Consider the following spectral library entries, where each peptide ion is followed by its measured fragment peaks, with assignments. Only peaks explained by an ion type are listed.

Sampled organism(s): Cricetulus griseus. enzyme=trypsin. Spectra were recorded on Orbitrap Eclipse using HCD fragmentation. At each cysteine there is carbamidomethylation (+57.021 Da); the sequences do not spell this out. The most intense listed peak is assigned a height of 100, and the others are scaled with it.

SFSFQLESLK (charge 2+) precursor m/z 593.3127
[120.081,19] (imm. F)
[129.102,22] (y1-H2O)
[130.086,5] (y1-NH3)
[147.113,9] (y1)
[207.113,100] (a2)
[235.108,28] (b2)
[304.130,7] (b3-H2O)
[322.140,8] (b3)
[347.230,10] (y3)
[476.272,7] (y4)
[589.357,14] (y5)
[700.392,5] (y6-NH3)
[717.415,19] (y6)
[864.482,19] (y7)
[951.516,72] (y8)
Confidence: secure

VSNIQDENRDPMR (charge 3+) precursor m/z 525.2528
[159.113,11] (a2)
[175.119,26] (y1)
[187.108,10] (b2)
[403.213,52] (y3)
[459.218,8] (y7++)
[516.732,10] (y8++)
[580.761,31] (y9++)
[637.302,22] (y10++)
[694.324,63] (y11++)
[728.834,8] (y12-H2O++)
[729.330,17] (y12-NH3++)
[737.840,100] (y12++)
Confidence: secure

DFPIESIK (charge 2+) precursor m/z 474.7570
[102.055,3] (imm. E)
[120.081,21] (imm. F)
[129.102,10] (y1-H2O)
[130.086,5] (y1-NH3)
[147.113,11] (y1)
[173.129,3] (SI-CO internal)
[183.149,12] (PI-CO internal)
[201.124,4] (SI internal)
[211.144,8] (PI internal)
[235.108,100] (a2)
[260.197,3] (y2)
[263.103,9] (b2)
[340.187,8] (PIE internal)
[343.708,77] (y6++)
[347.229,7] (y3)
[427.219,12] (PIES internal)
[458.262,5] (y4-H2O)
[540.304,3] (PIESI internal)
[589.356,18] (y5)
[668.398,2] (y6-H2O)
[686.409,79] (y6)
Confidence: secure

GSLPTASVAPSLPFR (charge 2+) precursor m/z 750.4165
[175.119,77] (y1)
[240.135,30] (b3-H2O)
[258.145,30] (b3)
[357.178,22] (PTAS internal)
[419.242,28] (y3)
[509.273,22] (b6-H2O)
[621.848,64] (y12++)
[716.411,100] (y6)
[787.450,99] (y7)
[886.519,52] (y8)
[973.548,77] (y9)
[1044.588,34] (y10)
[1145.633,27] (y11)
[1242.689,65] (y12)
Confidence: secure